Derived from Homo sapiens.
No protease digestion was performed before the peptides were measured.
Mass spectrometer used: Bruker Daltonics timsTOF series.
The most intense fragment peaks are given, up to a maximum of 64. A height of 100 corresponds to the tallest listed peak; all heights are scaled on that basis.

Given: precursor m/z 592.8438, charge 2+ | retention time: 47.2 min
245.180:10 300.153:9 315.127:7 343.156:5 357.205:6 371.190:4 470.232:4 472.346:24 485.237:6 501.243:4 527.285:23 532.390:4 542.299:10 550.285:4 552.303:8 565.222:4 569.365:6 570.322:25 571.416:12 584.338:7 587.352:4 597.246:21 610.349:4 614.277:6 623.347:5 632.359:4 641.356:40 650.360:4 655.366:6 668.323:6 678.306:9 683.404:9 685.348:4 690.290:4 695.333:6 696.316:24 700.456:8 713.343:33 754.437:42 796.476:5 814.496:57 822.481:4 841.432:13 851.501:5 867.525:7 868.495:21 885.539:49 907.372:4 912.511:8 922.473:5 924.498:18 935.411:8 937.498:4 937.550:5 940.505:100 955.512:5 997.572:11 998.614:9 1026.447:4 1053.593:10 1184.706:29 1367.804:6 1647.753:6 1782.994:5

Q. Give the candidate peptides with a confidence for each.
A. GELANEVKVLL
Confidence: firm, 99%
Other contenders: none

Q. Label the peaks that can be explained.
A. b9 940.505, y7 814.496, y8 885.539, b7 713.343, b7-NH3 696.316, y4 472.346, b10++ 527.285, b6-NH3 597.246, y8-NH3 868.495, b8 841.432, y5 571.416, y2 245.180, b10 1053.593, y9 998.614, b3 300.153, a9 912.511, y6 700.456, parent-NH3++ 584.338, internal ANE 315.127, y8-H2O 867.525, b5 485.237, b7-H2O 695.333, b6 614.277, internal EVK 357.205, internal NEV 343.156, b9-H2O 922.473, y7-H2O 796.476, b4 371.190, a7 685.348

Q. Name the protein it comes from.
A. Myosin-9 (MYH9, P35579), residues 1227 to 1237.

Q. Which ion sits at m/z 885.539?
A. The peak at m/z 885.539 comes from y8, that is, the last 8 residues (ANEVKVLL), charge 1+.

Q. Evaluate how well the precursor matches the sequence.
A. That is an error of -6.9 ppm, since the calculated m/z is 592.8479.